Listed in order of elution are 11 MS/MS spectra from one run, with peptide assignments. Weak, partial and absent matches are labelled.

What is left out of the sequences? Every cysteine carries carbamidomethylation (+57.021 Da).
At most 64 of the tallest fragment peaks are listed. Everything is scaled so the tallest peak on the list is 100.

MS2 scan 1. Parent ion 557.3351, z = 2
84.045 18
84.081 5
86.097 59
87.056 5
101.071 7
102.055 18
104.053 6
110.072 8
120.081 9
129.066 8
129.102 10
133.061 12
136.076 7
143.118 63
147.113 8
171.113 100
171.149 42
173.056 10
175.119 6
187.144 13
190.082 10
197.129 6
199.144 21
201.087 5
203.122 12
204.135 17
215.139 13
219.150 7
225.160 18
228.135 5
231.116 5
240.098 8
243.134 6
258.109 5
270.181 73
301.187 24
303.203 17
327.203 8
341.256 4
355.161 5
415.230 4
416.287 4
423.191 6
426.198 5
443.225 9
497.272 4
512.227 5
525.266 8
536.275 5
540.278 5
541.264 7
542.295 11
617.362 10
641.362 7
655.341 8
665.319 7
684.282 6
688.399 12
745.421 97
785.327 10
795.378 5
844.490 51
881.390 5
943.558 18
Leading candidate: AVVVGASNIVGK
Estimated probability: 99%
Next best: nothing close
Taxon: Cupriavidus necator
Peak assignments: [(84.081, "imm. K-NH3"), (86.097, "imm. L/I"), (87.056, "imm. N"), (101.071, "internal GA-CO"), (129.066, "internal GA"), (129.102, "y1-H2O"), (143.118, "a2"), (147.113, "y1"), (171.113, "b2"), (171.149, "internal VV-CO"), (199.144, "internal VV"), (204.135, "y2"), (228.135, "internal NI"), (270.181, "b3"), (303.203, "y3"), (327.203, "internal NIV"), (416.287, "y4"), (617.362, "y6"), (688.399, "y7"), (745.421, "y8"), (844.490, "y9"), (943.558, "y10")]

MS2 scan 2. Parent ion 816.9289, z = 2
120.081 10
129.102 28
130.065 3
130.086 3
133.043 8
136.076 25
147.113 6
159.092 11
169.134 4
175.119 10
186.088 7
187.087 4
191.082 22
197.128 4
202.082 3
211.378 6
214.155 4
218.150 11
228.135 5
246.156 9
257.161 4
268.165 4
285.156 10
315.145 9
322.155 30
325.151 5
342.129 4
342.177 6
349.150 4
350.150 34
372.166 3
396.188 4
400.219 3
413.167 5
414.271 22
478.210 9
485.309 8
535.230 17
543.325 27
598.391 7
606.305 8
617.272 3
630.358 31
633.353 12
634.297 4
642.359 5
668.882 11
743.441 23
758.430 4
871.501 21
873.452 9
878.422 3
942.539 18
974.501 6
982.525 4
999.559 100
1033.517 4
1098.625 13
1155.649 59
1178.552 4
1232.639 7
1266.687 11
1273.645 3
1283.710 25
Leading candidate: YWQGVGAQLSPTVAR
Estimated probability: 99%
Next best: nothing close
Taxon: Cupriavidus necator
Peak assignments: [(136.076, "imm. Y"), (159.092, "imm. W"), (175.119, "y1"), (186.088, "internal QG"), (228.135, "internal VGA"), (246.156, "y2"), (285.156, "internal QGV"), (315.145, "internal WQ"), (322.155, "a2"), (342.177, "internal QGVG"), (350.150, "b2"), (372.166, "internal WQG"), (400.219, "internal AQLS"), (478.210, "b3"), (535.230, "b4"), (543.325, "y5"), (606.305, "a5"), (617.272, "b5-NH3"), (630.358, "y6"), (633.353, "y13-H2O 2+"), (634.297, "b5"), (642.359, "y13 2+"), (743.441, "y7"), (871.501, "y8"), (942.539, "y9"), (982.525, "y10-NH3"), (999.559, "y10"), (1098.625, "y11"), (1155.649, "y12"), (1266.687, "y13-NH3"), (1283.710, "y13")]

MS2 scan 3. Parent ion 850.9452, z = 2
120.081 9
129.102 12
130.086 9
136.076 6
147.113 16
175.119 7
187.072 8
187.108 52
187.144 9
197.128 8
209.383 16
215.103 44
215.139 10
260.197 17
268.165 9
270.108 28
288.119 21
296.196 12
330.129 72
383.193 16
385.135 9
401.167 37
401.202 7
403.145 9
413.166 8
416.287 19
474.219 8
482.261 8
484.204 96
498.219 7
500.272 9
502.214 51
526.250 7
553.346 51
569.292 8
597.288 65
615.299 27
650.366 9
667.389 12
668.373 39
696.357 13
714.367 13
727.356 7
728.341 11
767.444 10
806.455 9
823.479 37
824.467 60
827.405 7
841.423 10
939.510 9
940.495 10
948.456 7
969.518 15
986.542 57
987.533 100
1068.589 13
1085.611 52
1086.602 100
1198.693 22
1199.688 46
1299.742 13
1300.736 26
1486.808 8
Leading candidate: DVDATIVYGVN[Deamidated]HGVLK
Estimated probability: 95%
Next best: nothing close
Peak assignments: [(129.102, "y1-H2O"), (130.086, "y1-NH3"), (136.076, "imm. Y"), (147.113, "y1"), (187.072, "internal DA"), (187.108, "a2"), (187.144, "internal TI-CO"), (197.128, "internal TI-H2O"), (215.103, "b2"), (215.139, "internal TI"), (260.197, "y2"), (270.108, "internal DAT-H2O"), (288.119, "internal DAT"), (330.129, "b3"), (401.167, "b4"), (401.202, "internal DATI"), (416.287, "y4"), (474.219, "a5"), (484.204, "b5-H2O"), (502.214, "b5"), (553.346, "y5"), (597.288, "b6-H2O"), (615.299, "b6"), (668.373, "y6"), (696.357, "b7-H2O"), (714.367, "b7"), (767.444, "y7"), (824.467, "y8"), (987.533, "y9"), (1086.602, "y10"), (1199.688, "y11"), (1300.736, "y12")]

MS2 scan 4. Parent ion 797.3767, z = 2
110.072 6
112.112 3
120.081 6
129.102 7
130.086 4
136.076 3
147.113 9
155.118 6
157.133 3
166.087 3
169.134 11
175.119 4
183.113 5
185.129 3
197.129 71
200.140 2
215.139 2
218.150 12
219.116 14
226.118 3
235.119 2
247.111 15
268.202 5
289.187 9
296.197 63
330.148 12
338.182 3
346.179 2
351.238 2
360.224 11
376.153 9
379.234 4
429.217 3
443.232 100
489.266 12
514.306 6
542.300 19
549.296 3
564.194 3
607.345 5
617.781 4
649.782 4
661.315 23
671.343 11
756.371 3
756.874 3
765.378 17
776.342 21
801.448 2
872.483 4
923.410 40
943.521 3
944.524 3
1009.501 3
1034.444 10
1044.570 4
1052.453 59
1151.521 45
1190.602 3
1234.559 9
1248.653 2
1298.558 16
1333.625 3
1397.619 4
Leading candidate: [Delta:H(2)C(2)]-IGVM[Oxidation]VEFDGDEAAAK
Estimated probability: 90%
Next best: nothing close
Taxon: Cupriavidus necator
Peak assignments: [(112.112, "a1"), (120.081, "imm. F"), (129.102, "y1-H2O"), (130.086, "y1-NH3"), (147.113, "y1"), (169.134, "a2"), (197.129, "b2"), (200.140, "y2-H2O"), (218.150, "y2"), (219.116, "internal VM[Oxidation]-CO"), (247.111, "internal VM[Oxidation]"), (268.202, "a3"), (289.187, "y3"), (296.197, "b3"), (346.179, "internal VM[Oxidation]V"), (360.224, "y4"), (376.153, "internal M[Oxidation]VE"), (379.234, "b4-CH4SO"), (443.232, "b4"), (489.266, "y5"), (514.306, "a5"), (542.300, "b5"), (607.345, "b6-CH4SO"), (617.781, "y12-CH4SO 2+"), (649.782, "y12 2+"), (661.315, "y7"), (671.343, "b6"), (765.378, "precursor-CH4SO 2+"), (776.342, "y8"), (923.410, "y9"), (1034.444, "y10-H2O"), (1052.453, "y10"), (1151.521, "y11"), (1234.559, "y12-CH4SO"), (1298.558, "y12"), (1333.625, "y13-CH4SO"), (1397.619, "y13")]

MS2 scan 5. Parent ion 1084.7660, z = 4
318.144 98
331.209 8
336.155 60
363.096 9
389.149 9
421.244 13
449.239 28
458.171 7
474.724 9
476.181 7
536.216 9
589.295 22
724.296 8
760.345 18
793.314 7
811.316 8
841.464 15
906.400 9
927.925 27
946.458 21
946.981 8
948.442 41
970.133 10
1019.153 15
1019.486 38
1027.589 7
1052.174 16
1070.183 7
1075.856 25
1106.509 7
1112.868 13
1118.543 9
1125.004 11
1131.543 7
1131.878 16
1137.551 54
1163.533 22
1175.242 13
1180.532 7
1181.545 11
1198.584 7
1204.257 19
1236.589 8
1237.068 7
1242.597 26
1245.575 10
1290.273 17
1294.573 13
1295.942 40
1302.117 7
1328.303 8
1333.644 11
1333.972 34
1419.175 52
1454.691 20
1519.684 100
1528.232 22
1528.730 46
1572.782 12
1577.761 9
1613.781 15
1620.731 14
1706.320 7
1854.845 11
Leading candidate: STFLCDSLGQAVFAPHIQIHEQPHTPGAMGSAPFDEEGVR picked at isotope +2
Estimated probability: 99%
Next best: nothing close
Taxon: Cupriavidus necator
Peak assignments: [(318.144, "b3-H2O"), (331.209, "y3"), (336.155, "b3"), (363.096, "internal CDS"), (389.149, "internal LCD"), (421.244, "a4"), (449.239, "b4"), (474.724, "y8 2+"), (476.181, "internal LCDS"), (536.216, "internal FLCD"), (589.295, "y5"), (724.296, "b6"), (760.345, "y15 2+"), (793.314, "b7-H2O"), (906.400, "b8-H2O"), (927.925, "y18 2+"), (946.458, "y26 3+"), (948.442, "y8"), (970.133, "y27 3+"), (1019.153, "y28 3+"), (1019.486, "y9"), (1052.174, "y29 3+"), (1075.856, "y30 3+"), (1106.509, "y10"), (1118.543, "y31 3+"), (1125.004, "y21 2+"), (1137.551, "y32 3+"), (1163.533, "y11"), (1175.242, "y33 3+"), (1180.532, "b11"), (1181.545, "y22 2+"), (1204.257, "y34 3+"), (1237.068, "y23-NH3 2+"), (1242.597, "y35 3+"), (1245.575, "y23 2+"), (1294.573, "y12"), (1295.942, "y36 3+"), (1302.117, "y24 2+"), (1333.644, "y37 3+"), (1333.972, "y37 3+ iso1"), (1419.175, "y26 2+"), (1454.691, "y27 2+"), (1519.684, "y15"), (1528.232, "y28 2+"), (1528.730, "y28 2+ iso1"), (1577.761, "y29 2+"), (1620.731, "y16"), (1854.845, "y18")]

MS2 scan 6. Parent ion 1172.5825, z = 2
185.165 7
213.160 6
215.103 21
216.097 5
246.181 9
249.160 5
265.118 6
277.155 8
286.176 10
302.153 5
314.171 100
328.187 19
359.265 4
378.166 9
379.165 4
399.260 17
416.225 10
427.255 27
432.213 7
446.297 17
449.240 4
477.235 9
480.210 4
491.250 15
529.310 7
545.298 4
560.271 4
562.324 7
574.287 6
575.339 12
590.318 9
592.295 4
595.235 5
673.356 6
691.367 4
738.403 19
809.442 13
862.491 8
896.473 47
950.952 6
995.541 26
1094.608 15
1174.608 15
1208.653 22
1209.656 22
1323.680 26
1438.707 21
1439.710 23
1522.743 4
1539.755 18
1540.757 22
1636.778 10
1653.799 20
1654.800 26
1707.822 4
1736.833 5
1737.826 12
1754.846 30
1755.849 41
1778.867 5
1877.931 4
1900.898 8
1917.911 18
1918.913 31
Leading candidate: VDVIYTNTDN[Deamidated]NVVSAYESLVK
Estimated probability: 80%
Next best: VDVIYTNTDNN[Deamidated]VVSAYESLVK, 20%
Localization is not certain.
Taxon: Cupriavidus necator
Peak assignments (top candidate): [(185.165, "internal VI-CO"), (213.160, "internal VI"), (215.103, "b2"), (216.097, "internal TN"), (246.181, "y2"), (249.160, "internal IY-CO"), (265.118, "internal YT"), (277.155, "internal IY"), (286.176, "a3"), (314.171, "b3"), (328.187, "internal DVI"), (359.265, "y3"), (379.165, "internal YTN"), (399.260, "a4"), (427.255, "b4"), (446.297, "y4"), (480.210, "internal YTNT"), (491.250, "internal DVIY"), (562.324, "a5"), (575.339, "y5"), (590.318, "b5"), (673.356, "b6-H2O"), (691.367, "b6"), (738.403, "y6"), (809.442, "y7"), (896.473, "y8"), (950.952, "y17-NH3 2+"), (995.541, "y9"), (1094.608, "y10"), (1208.653, "y11"), (1209.656, "y11 iso1"), (1323.680, "y12"), (1438.707, "y13"), (1439.710, "y13 iso1"), (1539.755, "y14"), (1540.757, "y14 iso1"), (1636.778, "y15-NH3"), (1653.799, "y15"), (1654.800, "y15 iso1"), (1736.833, "y16-H2O"), (1737.826, "y16-NH3"), (1754.846, "y16"), (1755.849, "y16 iso1"), (1900.898, "y17-NH3"), (1917.911, "y17"), (1918.913, "y17 iso1")]

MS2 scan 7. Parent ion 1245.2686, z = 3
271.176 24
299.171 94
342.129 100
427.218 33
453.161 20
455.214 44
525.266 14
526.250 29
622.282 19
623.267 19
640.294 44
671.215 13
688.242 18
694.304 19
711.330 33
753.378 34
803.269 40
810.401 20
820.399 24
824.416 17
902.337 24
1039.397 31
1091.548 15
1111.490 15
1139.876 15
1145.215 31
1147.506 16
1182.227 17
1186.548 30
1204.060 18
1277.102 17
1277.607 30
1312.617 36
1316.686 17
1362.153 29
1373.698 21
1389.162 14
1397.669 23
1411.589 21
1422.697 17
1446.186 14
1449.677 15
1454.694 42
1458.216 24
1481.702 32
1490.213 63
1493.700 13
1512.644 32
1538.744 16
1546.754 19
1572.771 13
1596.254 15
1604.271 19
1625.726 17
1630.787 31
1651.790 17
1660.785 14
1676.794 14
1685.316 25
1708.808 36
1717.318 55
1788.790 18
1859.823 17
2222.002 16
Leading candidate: LGQPEDIANAVAFLAGPHAAYITGTTLHVNGGM[Oxidation]YMN[Deamidated] picked at isotope +2
Estimated probability: 45%
Next best: LGQPEDIANAVAFLAGPHAAYITGTTLHVN[Deamidated]GGM[Oxidation]YMN picked at isotope +2, 45%
Taxon: Cupriavidus necator
Peak assignments (top candidate): [(271.176, "a3"), (299.171, "b3"), (342.129, "internal PED"), (455.214, "internal PEDI"), (525.266, "b5"), (526.250, "internal PEDIA"), (622.282, "b6-H2O"), (623.267, "b6-NH3"), (640.294, "b6"), (753.378, "b7"), (803.269, "y7"), (824.416, "b8"), (902.337, "y8"), (1039.397, "y9"), (1145.215, "y33 3+"), (1277.102, "y24 2+"), (1277.607, "y24 2+ iso1"), (1312.617, "y25 2+"), (1362.153, "y26 2+"), (1389.162, "y27-NH3 2+"), (1397.669, "y27 2+"), (1411.589, "y13"), (1422.697, "y28-CH4SO 2+"), (1446.186, "y28-NH3 2+"), (1454.694, "y28 2+"), (1458.216, "y29-CH4SO 2+"), (1481.702, "y29-NH3 2+"), (1490.213, "y29 2+"), (1512.644, "y14"), (1546.754, "y30 2+"), (1604.271, "y31 2+"), (1625.726, "y15"), (1685.316, "y33-CH4SO 2+"), (1708.808, "y33-NH3 2+"), (1717.318, "y33 2+"), (1788.790, "y16"), (1859.823, "y17"), (2222.002, "y21")]

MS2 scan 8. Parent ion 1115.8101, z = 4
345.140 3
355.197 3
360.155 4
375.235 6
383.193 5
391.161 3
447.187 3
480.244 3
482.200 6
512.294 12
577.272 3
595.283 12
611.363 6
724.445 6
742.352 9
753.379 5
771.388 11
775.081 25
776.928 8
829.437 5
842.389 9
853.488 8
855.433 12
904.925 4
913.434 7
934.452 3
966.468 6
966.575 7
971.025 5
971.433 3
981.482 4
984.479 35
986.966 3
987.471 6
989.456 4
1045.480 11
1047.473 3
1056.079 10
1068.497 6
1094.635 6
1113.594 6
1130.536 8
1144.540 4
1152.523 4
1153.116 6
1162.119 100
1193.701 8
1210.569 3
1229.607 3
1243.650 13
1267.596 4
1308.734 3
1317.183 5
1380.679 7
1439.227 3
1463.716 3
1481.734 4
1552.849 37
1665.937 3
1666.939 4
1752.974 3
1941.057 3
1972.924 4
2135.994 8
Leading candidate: ESHQIFLEPEGLTTNEFYPN[Deamidated]GISTSLPFDVQLELVHSIR picked at isotope +2
Estimated probability: 90%
Next best: nothing close
Taxon: Cupriavidus necator
Peak assignments: [(345.140, "internal TNE"), (360.155, "internal PFD"), (375.235, "y3"), (383.193, "internal PN[Deamidated]GI"), (391.161, "internal NEF"), (482.200, "b4"), (512.294, "y4"), (577.272, "b5-H2O"), (595.283, "b5"), (611.363, "y5"), (724.445, "y6"), (742.352, "b6"), (775.081, "y21 3+"), (776.928, "y13 2+"), (829.437, "y22 3+"), (853.488, "y7"), (855.433, "b7"), (904.925, "b16-NH3 2+"), (913.434, "b16 2+"), (966.468, "b8-H2O"), (966.575, "y8"), (971.025, "y17 2+"), (984.479, "b8"), (986.966, "b17 2+"), (987.471, "b17 2+ iso1"), (1056.079, "y19 2+"), (1068.497, "b18 2+"), (1094.635, "y9"), (1113.594, "y20 2+"), (1153.116, "y21-H2O 2+"), (1162.119, "y21 2+"), (1193.701, "y10"), (1210.569, "b10"), (1243.650, "y22 2+"), (1267.596, "b11"), (1308.734, "y11"), (1317.183, "y23 2+"), (1380.679, "b12"), (1463.716, "b13-H2O"), (1481.734, "b13"), (1552.849, "y13"), (1665.937, "y14"), (1666.939, "y14 iso1"), (1752.974, "y15"), (1941.057, "y17"), (1972.924, "b17"), (2135.994, "b18")]

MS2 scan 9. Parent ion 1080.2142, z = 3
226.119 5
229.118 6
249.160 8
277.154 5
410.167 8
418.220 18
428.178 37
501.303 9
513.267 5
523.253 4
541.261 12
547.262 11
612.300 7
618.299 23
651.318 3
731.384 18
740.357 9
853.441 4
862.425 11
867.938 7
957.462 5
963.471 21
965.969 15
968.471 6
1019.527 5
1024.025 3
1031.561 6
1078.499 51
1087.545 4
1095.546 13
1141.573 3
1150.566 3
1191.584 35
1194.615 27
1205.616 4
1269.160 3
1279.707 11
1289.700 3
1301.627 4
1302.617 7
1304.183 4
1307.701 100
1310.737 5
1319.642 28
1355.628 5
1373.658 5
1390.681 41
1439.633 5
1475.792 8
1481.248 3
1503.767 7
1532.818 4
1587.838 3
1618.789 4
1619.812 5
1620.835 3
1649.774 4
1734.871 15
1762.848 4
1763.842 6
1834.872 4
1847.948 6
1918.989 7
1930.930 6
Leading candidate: LYTGFIREDVLPAGSDIAQLDTMLAEGWR picked at isotope +1
Estimated probability: 99%
Next best: nothing close
Taxon: Cupriavidus necator
Peak assignments: [(226.119, "internal PAG"), (229.118, "internal DI"), (249.160, "a2"), (277.154, "b2"), (418.220, "y3"), (428.178, "internal PAGSD"), (541.261, "internal PAGSDI"), (547.262, "y4"), (618.299, "y5"), (651.318, "y11-H2O 2+"), (731.384, "y6"), (862.425, "y7"), (867.938, "b16 2+"), (957.462, "y18-NH3 2+"), (963.471, "y8"), (965.969, "y18 2+"), (1024.025, "b19 2+"), (1078.499, "y9"), (1095.546, "b9"), (1191.584, "y10"), (1194.615, "b10"), (1279.707, "a11"), (1289.700, "b11-H2O"), (1301.627, "y11-H2O"), (1302.617, "y11-NH3"), (1307.701, "b11"), (1319.642, "y11"), (1373.658, "y12-NH3"), (1390.681, "y12"), (1475.792, "b13"), (1481.248, "y27 2+"), (1503.767, "y13"), (1532.818, "b14"), (1618.789, "y14"), (1734.871, "b16"), (1762.848, "y16"), (1763.842, "y16 iso1"), (1847.948, "b17"), (1918.989, "b18"), (1930.930, "y18")]

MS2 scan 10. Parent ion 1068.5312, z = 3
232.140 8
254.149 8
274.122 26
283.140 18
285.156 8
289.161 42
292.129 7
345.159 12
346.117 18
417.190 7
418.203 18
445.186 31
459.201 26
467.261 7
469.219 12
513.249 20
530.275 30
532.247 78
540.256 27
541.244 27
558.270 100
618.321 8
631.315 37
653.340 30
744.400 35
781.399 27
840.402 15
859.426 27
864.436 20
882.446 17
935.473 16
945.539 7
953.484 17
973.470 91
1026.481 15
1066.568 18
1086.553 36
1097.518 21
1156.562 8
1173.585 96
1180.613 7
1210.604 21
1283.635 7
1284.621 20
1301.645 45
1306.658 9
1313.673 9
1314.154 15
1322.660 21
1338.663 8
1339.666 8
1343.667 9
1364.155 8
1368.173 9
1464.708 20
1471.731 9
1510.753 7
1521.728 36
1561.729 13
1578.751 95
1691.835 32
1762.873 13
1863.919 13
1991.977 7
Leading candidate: LCANVPGQWAIQTALGGYQSINDLVNEGGR picked at isotope +2
Estimated probability: 99%
Next best: nothing close
Taxon: Cupriavidus necator
Peak assignments: [(232.140, "y2"), (254.149, "internal VPG"), (274.122, "b2"), (283.140, "internal PGQ"), (285.156, "internal ANV"), (289.161, "y3"), (292.129, "internal YQ"), (345.159, "b3"), (346.117, "internal CAN"), (418.203, "y4"), (445.186, "internal CANV"), (459.201, "b4"), (469.219, "internal PGQW"), (530.275, "a5"), (532.247, "y5"), (540.256, "b5-H2O"), (541.244, "b5-NH3"), (558.270, "b5"), (631.315, "y6"), (653.340, "internal PGQWAI"), (744.400, "y7"), (840.402, "b8"), (859.426, "y8"), (973.470, "y9"), (1026.481, "b9"), (1086.553, "y10"), (1097.518, "b10"), (1156.562, "y11-NH3"), (1173.585, "y11"), (1210.604, "b11"), (1283.635, "y12-H2O"), (1284.621, "y12-NH3"), (1301.645, "y12"), (1314.154, "y25-NH3 2+"), (1322.660, "y25 2+"), (1338.663, "b12"), (1339.666, "b12 iso1"), (1464.708, "y13"), (1510.753, "b14"), (1521.728, "y14"), (1561.729, "y15-NH3"), (1578.751, "y15"), (1691.835, "y16"), (1762.873, "y17"), (1863.919, "y18"), (1991.977, "y19")]

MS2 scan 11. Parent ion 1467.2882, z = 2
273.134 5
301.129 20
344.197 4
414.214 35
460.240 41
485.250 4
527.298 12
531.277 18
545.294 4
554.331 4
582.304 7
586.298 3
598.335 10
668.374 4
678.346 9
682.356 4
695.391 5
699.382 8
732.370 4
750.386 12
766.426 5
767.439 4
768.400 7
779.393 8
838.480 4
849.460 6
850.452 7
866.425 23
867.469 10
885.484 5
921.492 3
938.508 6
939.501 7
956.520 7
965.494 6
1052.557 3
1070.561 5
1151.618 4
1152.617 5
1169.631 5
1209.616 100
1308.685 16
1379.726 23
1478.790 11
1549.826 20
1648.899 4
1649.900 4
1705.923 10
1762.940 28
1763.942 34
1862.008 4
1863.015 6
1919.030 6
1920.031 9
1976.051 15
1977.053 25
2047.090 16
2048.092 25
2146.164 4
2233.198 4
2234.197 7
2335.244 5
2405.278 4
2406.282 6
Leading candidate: NWLIATSVAGGVGGVAVAVPFVSTFAPSEK picked at isotope +2
Estimated probability: 99%
Next best: nothing close
Taxon: Cupriavidus necator
Peak assignments: [(273.134, "a2"), (301.129, "b2"), (344.197, "internal VPF"), (414.214, "b3"), (460.240, "y4"), (527.298, "b4"), (531.277, "y5"), (598.335, "b5"), (678.346, "y6"), (682.356, "b6-NH3"), (699.382, "b6"), (768.400, "b7-H2O"), (779.393, "y7"), (866.425, "y8"), (867.469, "b8-H2O"), (885.484, "b8"), (938.508, "b9-H2O"), (939.501, "b9-NH3"), (956.520, "b9"), (965.494, "y9"), (1052.557, "b11-H2O"), (1070.561, "b11"), (1151.618, "b12-H2O"), (1152.617, "b12-H2O iso1"), (1169.631, "b12"), (1209.616, "y11"), (1308.685, "y12"), (1379.726, "y13"), (1478.790, "y14"), (1549.826, "y15"), (1648.899, "y16"), (1649.900, "y16 iso1"), (1705.923, "y17"), (1762.940, "y18"), (1763.942, "y18 iso1"), (1862.008, "y19"), (1863.015, "y19 iso1"), (1919.030, "y20"), (1920.031, "y20 iso1"), (1976.051, "y21"), (1977.053, "y21 iso1"), (2047.090, "y22"), (2048.092, "y22 iso1"), (2146.164, "y23"), (2233.198, "y24"), (2234.197, "y24 iso1"), (2405.278, "y26"), (2406.282, "y26 iso1")]

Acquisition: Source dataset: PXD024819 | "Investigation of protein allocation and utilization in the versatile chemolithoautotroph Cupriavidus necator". The material is from Cupriavidus necator H16. The sample: strain: H16 (DSM 428); genome: GCA_000009285.2; material: whole cells; setting: chemostat steady state; medium: minimal medium, ammonium limitation (fructose carbon source); dilution rate: 0.20 per hour. Protein cleavage by trypsin. Instrument = Q Exactive HF; fragmentation = HCD.